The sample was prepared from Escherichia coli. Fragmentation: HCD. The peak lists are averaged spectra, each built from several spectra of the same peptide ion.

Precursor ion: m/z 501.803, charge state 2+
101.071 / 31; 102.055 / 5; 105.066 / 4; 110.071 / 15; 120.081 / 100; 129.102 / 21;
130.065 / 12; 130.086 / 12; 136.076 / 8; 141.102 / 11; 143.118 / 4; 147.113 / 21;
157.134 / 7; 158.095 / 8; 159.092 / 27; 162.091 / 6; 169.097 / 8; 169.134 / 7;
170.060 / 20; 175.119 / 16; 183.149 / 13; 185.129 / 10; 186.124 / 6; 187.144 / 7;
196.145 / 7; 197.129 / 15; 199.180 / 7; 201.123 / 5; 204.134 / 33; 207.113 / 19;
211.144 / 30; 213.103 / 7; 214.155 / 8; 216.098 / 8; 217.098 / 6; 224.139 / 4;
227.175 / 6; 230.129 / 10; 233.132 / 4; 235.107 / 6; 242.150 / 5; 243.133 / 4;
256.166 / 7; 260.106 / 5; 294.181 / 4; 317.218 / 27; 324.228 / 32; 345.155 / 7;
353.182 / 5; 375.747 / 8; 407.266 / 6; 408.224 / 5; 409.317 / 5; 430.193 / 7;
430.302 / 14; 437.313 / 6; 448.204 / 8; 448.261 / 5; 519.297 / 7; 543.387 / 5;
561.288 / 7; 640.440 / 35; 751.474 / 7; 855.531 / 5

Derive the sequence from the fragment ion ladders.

Precursor neutral mass is 1001.591 Da (m/z 501.803, charge state 2+).

Take water plus a proton (19.018) as the start and read the y series from the C-terminus:
y1 147.113: +128.095 = K
y2 204.134: +57.021 = G
y3 317.218: +113.084 = L/I
y4 430.302: +113.084 = L/I
y5 543.387: +113.085 = L/I
y6 640.440: +97.053 = P
y8 855.531: +215.091 = a gap (could be N + T, or Q + S, in either order)
MH+ exceeds the last y ion by 147.07, corresponding to F

Together the steps give F<gap 215.091>PLLLGK, with each open stretch written as its mass. Leu and Ile weigh the same, so both are written L.

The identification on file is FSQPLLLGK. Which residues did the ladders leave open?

215.091 Da is SQ, whose residues add up to 215.091.
Its calculated mass is 1001.591 Da, and the precursor gives 1001.591.

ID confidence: confident, 99%
Fragment assignments: 101.07 imm. Q | 120.08 imm. F | 129.10 y1-H2O | 130.09 y1-NH3 | 147.11 y1 | 186.12 y2-H2O | 204.13 y2 | 207.11 a2 | 217.10 b2-H2O | 235.11 b2 | 317.22 y3 | 324.23 internal PLL | 345.16 b3-H2O | 430.30 y4 | 437.31 internal PLLL | 543.39 y5 | 640.44 y6 | 751.47 y7-NH3 | 855.53 y8